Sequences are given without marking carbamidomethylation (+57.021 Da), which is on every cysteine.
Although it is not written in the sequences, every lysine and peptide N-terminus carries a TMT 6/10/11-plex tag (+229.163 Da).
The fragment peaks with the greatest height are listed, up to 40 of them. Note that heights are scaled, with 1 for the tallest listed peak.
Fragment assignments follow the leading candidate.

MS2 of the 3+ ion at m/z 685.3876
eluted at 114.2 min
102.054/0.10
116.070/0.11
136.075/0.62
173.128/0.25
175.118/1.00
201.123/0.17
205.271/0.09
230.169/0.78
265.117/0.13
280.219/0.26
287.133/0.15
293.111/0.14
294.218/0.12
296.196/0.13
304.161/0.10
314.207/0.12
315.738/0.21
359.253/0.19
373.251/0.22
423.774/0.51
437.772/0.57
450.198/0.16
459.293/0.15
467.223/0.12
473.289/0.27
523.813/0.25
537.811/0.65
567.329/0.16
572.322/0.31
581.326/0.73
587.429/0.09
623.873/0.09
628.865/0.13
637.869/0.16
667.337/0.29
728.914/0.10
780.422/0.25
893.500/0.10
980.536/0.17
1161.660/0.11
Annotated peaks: y1 +R at 175.118, y2 +E at 304.161, y3 +Y at 467.223, y5 +SL at 667.337, y6 +L at 780.422, y7 +I at 893.500, y8 +S at 980.536, b1 +K at 587.429, b1(2+) at 294.218, b3(2+) +AS at 373.251, b4(2+) +E at 437.772, b5(2+) +A at 473.289, b6(2+) +E at 537.811, b7(2+) +S at 581.326, b8(2+) +I at 637.869, y2-NH3 at 287.133, y3-NH3 at 450.198, b7-H2O(2+) at 572.322, b8-H2O(2+) at 628.865, b10-H2O(2+) at 728.914, int SI-CO at 173.128, int SI at 201.123, int YE-CO at 265.117, int YE at 293.111, int SIL-H2O at 296.196, int SIL at 314.207, Imm-E at 102.054, Imm-Y at 136.075, tag ion at 230.169
Potential peptides:
1) KASEAESILSLYER | near certain, 99%
Modified residues: only the fixed ones
Monoisotopic mass: 2053.1461 Da
Error: -2.5 ppm
Explained intensity: 79%
Bond coverage: 11 of 13
Observed mass: 2053.141 Da

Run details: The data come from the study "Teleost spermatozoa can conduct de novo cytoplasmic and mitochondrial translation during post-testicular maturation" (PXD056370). The sample was obtained from Sparus aurata. The digest was prepared with trypsin. Fragmentation used: HCD.